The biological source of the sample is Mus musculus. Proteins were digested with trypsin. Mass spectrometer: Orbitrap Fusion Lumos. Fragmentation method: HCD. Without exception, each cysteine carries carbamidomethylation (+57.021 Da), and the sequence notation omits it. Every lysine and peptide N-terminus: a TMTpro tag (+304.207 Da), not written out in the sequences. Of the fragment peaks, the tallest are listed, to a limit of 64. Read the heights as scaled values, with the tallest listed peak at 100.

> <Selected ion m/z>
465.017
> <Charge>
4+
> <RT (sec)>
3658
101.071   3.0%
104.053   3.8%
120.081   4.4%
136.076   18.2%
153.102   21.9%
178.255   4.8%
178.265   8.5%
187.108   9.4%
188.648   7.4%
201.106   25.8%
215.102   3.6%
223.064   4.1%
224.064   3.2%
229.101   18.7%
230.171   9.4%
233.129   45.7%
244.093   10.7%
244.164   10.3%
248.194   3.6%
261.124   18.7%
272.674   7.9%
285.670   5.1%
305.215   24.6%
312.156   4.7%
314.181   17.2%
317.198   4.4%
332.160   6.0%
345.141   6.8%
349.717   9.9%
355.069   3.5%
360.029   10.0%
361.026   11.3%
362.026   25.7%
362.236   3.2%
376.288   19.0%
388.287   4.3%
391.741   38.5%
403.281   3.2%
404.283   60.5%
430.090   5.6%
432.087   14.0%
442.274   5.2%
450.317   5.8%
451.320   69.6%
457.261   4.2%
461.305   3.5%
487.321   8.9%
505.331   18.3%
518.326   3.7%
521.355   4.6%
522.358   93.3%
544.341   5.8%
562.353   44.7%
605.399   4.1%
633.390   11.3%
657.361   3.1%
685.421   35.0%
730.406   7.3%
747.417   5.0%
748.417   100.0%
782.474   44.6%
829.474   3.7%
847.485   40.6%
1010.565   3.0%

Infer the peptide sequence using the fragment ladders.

The 4+ precursor at m/z 465.017 corresponds to a neutral mass of 1856.039 Da.

y series | from C-terminus | start H2O + H+ (19.018):
y1 451.320: +432.302 = K(+304.21)
y2 522.358: +71.038 = A
y3 685.421: +163.063 = Y
y4 782.474: +97.053 = P
y6 1010.565: +228.091 = possibly M + P, or N + N
Subtract the last y ion from the whole peptide (MH+): 846.48 = an unassigned stretch

b ladder (N-terminus first), start = proton (1.007):
b1 404.283: +403.276 = V with the terminal +304.21
b2 505.331: +101.048 = T
b3 562.353: +57.022 = G
b4 633.390: +71.037 = A
b5 748.417: +115.027 = D
b6 847.485: +99.068 = V

Sequence with mass gaps: VTGADV<228.091>PYAK.

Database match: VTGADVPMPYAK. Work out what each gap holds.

PM weighs 228.093, for the gap of 228.091.
Its calculated mass is 1856.036 Da, and the precursor gives 1856.039.

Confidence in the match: confident
Annotation:
- imm M, 104.053
- imm Y, 136.076
- int(DV-CO), 187.108
- int(PM-CO), 201.106
- int(DV), 215.102
- int(PM), 229.101
- int(PY-CO), 233.129
- int(GAD), 244.093
- int(PY), 261.124
- cleaved tag, 305.215
- int(DVP), 312.156
- int(PYA), 332.160
- int(TGAD), 345.141
- a1, 376.288
- y4 2+, 391.741
- b1, 404.283
- y1, 451.320
- y5 2+, 457.261
- b2-H2O, 487.321
- b2, 505.331
- y2, 522.358
- b3-H2O, 544.341
- b3, 562.353
- a4, 605.399
- b4, 633.390
- y3, 685.421
- b5-H2O, 730.406
- b5, 748.417
- y4, 782.474
- b6-H2O, 829.474
- b6, 847.485
- y6, 1010.565